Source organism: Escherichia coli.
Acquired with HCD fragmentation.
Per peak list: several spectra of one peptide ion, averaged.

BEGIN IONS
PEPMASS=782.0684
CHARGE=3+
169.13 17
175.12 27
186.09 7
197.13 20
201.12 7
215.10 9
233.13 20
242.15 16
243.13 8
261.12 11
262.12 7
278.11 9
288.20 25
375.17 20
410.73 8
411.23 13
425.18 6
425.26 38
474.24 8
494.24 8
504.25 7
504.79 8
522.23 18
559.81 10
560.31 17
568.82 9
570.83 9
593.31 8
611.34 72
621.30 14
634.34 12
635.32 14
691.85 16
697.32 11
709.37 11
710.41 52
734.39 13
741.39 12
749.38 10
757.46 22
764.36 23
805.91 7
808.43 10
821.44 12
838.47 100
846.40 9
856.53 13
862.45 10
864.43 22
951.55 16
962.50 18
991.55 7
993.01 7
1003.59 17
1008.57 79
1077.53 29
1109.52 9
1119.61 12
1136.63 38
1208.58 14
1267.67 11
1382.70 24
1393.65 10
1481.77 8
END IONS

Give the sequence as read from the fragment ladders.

Precursor: m/z 782.0684; charge: 3+; neutral mass: 2343.183 Da.

From a start of water plus a proton (19.018), the y ions read from the C-terminal end:
y1 175.12: +156.10 = R
y2 288.20: +113.08 = L/I
y3 425.26: +137.06 = H
y4 611.34: +186.08 = W
y5 710.41: +99.07 = V
y6 838.47: +128.06 = Q
y7 951.55: +113.08 = L/I
y8 1008.57: +57.02 = G
y9 1136.63: +128.06 = Q
y10 1267.67: +131.04 = M
y11 1382.70: +115.03 = possibly D
y12 1481.77: +99.07 = V
Remainder from the last y ion to MH+: 862.42 = a gap that this step does not resolve

b series | from N-terminus | start H+ (1.007):
b2 197.13: +196.12 = perhaps P + V (order unknown)
b4 474.24: +277.11 = perhaps N + Y (order unknown)
b5 621.30: +147.06 = F
b6 734.39: +113.09 = L/I
b8 962.50: +228.11 = perhaps D + L/I, or E + V, or M + P (order unknown)
b9 1077.53: +115.03 = possibly D
b(n) 1393.65: +316.12 = a gap that this step does not resolve

Given the precursor mass, the b ion at 734.39 and the y ion at 1481.77 break bonds that are 129.04 apart: E

Combined: <gap 196.12><gap 277.11>FLEV<gap 115.03>MQGLQVWHLR. These steps give only the mass of each gap. Any L could be I.

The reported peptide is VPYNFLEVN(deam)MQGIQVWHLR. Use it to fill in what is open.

196.12 Da is VP, whose residues add up to 196.121.
277.11 Da is YN, whose residues add up to 277.106.
115.03 Da is N(deam), whose residues add up to 115.027.
The peptide's calculated mass is 2343.183 Da.

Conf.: 0.99
Peak identities: 169.13 a2; 175.12 y1; 186.09 int QG; 197.13 b2; 215.10 int VN(deam); 233.13 int PY-CO; 242.15 int IQ; 243.13 int LE; 261.12 int PY; 262.12 int NF; 278.11 int YN; 288.20 y2; 375.17 int PYN; 411.23 y6-NH3++; 425.18 int YNF; 425.26 y3; 474.24 b4; 504.25 int NFLE; 504.79 y8++; 522.23 int PYNF; 560.31 y9-NH3++; 568.82 y9++; 593.31 a5; 611.34 y4; 621.30 b5; 634.34 y10++; 635.32 int PYNFL; 691.85 y11++; 710.41 y5; 734.39 b6; 741.39 y12++; 764.36 int PYNFLE; 805.91 y13++; 821.44 y6-NH3; 838.47 y6; 846.40 b7-NH3; 862.45 y14++; 951.55 y7; 962.50 b8; 991.55 y8-NH3; 993.01 y16++; 1008.57 y8; 1077.53 b9; 1119.61 y9-NH3; 1136.63 y9; 1267.67 y10; 1382.70 y11; 1393.65 b12; 1481.77 y12